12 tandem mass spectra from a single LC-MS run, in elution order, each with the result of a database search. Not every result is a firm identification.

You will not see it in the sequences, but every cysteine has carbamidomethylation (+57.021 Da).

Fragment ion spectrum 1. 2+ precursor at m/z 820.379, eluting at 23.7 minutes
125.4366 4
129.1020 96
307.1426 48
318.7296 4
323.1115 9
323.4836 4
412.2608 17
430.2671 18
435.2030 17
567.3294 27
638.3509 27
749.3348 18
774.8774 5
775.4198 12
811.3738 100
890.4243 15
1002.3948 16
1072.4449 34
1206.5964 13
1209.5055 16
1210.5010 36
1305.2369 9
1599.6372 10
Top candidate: unassigned
Neutral mass: 1638.743 Da

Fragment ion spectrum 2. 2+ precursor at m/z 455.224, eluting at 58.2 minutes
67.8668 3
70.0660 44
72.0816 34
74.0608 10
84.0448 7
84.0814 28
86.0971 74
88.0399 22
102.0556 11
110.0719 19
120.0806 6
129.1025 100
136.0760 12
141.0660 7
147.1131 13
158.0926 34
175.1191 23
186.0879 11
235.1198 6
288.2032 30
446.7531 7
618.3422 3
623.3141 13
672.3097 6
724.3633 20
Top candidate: NATGYDLR (prob. 80%)
Neutral mass: 908.433 Da
Peak labels:
- immonium T, 74.06
- immonium L/I, 86.10
- immonium D, 88.04
- immonium Y, 136.08
- a(2), 158.09
- y(1), 175.12
- b(2), 186.09
- y(2), 288.20
- y(5), 623.31
- y(6), 724.36

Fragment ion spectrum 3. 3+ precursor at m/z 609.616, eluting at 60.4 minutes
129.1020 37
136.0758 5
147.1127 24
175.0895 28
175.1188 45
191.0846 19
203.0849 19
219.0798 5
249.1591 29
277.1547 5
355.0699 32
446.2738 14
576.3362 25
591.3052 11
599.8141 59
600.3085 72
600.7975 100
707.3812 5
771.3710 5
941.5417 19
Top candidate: no reliable match
Neutral mass: 1825.826 Da

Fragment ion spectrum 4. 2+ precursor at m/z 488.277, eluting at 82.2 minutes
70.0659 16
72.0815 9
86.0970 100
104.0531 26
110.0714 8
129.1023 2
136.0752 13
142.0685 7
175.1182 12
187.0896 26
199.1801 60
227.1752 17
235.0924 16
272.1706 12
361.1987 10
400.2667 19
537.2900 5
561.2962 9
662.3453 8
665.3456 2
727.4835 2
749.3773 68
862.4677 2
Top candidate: LLSTGSLER (prob. 95%)
Calculated mass: 974.5397 Da; Neutral mass: 974.539 Da; Stretches of unproven order: G5-E8
Peak labels:
- immonium L/I, 86.10
- y(1), 175.12
- a(2), 199.18
- b(2), 227.18
- y(5), 561.30
- y(6), 662.35
- y(7), 749.38
- y(8), 862.47

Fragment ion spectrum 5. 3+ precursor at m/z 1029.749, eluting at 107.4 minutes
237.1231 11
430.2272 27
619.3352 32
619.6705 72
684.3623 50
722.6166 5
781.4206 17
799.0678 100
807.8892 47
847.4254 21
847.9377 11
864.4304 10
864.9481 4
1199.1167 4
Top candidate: none found
Neutral mass: 3086.225 Da

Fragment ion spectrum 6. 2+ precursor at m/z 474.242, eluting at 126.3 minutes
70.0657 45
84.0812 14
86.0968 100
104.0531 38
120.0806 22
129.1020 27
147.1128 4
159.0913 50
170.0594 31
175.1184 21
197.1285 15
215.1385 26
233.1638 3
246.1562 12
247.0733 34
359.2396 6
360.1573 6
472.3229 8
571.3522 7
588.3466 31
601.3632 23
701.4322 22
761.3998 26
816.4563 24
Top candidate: WCELALR (prob. 95%)
Calculated mass: 946.4695 Da; Neutral mass: 946.469 Da; Stretches of unproven order: A5-L6
Peak labels:
- immonium L/I, 86.10
- immonium W, 159.09
- y(1), 175.12
- y(3), 359.24
- y(4), 472.32
- y(5), 601.36
- y(6), 761.40

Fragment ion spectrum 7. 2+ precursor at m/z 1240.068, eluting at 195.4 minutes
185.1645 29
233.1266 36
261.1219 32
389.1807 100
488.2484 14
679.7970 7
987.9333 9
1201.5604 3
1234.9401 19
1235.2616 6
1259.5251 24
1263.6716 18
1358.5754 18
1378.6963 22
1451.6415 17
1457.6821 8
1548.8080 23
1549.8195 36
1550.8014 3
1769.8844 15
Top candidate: no confident match
Neutral mass: 2478.121 Da

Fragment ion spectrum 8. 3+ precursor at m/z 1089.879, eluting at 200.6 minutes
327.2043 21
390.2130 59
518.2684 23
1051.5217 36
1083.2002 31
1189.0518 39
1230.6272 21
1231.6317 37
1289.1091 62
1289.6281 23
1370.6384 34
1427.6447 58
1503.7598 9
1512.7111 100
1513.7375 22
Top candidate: unassigned
Neutral mass: 3266.615 Da

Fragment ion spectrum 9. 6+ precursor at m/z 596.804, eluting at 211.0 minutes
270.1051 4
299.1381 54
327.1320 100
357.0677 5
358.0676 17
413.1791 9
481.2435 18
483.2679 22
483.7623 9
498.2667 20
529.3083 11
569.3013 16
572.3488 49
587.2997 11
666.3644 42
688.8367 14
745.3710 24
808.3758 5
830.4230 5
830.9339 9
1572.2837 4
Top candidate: unassigned
Neutral mass: 3574.780 Da

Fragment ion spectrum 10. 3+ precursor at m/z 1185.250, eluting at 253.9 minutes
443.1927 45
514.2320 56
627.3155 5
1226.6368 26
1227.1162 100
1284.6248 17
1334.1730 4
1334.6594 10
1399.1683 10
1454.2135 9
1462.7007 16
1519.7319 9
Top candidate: none found
Neutral mass: 3552.728 Da

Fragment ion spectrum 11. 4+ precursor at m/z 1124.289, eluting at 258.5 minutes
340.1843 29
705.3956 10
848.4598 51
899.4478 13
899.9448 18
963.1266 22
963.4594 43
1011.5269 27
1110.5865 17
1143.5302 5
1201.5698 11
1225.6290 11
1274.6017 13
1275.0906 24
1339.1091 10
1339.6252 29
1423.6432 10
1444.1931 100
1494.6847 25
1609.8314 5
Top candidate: IAPIFYNTMEDAGALPIEFDCTNLGMGDVIDVYPYKGEVR (prob. 80%) or IAPIFYNTMEDAGALPIEFDCSNLAMGDVIDVYPYKGEVR (prob. 5%)
The evidence is split between these peptides.
Neutral mass: 4493.127 Da
Peak labels, assuming the first:
- internal PIE, 340.18
- b(6), 705.40
- y(7), 848.46
- y(16)^2, 899.45
- y(16)^2+i, 899.94
- y(25)^3, 963.13
- y(25)^3+i, 963.46
- y(8), 1011.53
- y(9), 1110.59
- y(20)^2, 1143.53
- y(10), 1225.63
- y(22)^2, 1274.60
- y(23)^2, 1339.11
- b(13), 1423.64
- y(25)^2, 1444.19
- b(14), 1494.68
- y(14), 1609.83

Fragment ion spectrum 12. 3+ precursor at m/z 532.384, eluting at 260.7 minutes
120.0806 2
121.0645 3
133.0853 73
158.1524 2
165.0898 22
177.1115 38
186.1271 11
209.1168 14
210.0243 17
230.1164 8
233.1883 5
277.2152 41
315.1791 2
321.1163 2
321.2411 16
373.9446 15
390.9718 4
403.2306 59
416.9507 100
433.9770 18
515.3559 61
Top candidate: no reliable match
Neutral mass: 1594.130 Da

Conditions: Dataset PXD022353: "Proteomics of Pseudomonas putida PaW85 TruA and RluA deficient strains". Material from Pseudomonas putida KT2440 was analysed. Cells grown in M9 glucose + casamino acids to mid-log (OD580 ~1.0); whole-cell proteome trypsin digested; label-free LC-MS/MS on Agilent 1200 nanoLC with LTQ Orbitrap XL; MaxQuant/Perseus quantification. Sample details: strain: PaW85 (KT2440 isogenic); material: whole cells; genotype: rluA deletion; medium: M9 glucose + casamino acids; time: mid-log phase. The digesting enzyme was trypsin. Instrument: LTQ Orbitrap XL.